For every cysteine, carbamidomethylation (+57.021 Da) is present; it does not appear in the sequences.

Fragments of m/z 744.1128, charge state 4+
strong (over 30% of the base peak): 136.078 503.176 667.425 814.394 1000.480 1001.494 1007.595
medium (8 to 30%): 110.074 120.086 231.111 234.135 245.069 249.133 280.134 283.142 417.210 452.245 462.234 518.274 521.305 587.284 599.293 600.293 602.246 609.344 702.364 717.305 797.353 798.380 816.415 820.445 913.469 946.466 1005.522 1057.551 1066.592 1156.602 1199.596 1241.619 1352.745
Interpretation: EFEDVVNILHSSYLEPTSVTNFNYR
Conf.: low
Measured neutral mass: 2972.422 Da
Ions assigned: H immonium = 110.074, Y immonium = 136.078, b(4)-H2O+ = 503.176, y(4)+ = 599.293, b(5)-H2O+ = 602.246, y(6)-NH3+ = 797.353, y(6)+ = 814.394, y(7)+ = 913.469, b(8)+ = 946.466, y(8)+ = 1000.480

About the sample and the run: Sample origin: Homo sapiens. Sample conditions: strain: 585A1 induced pluripotent stem cell line; material: cells. Digestion was done with trypsin. Instrument used: TripleTOF 5600.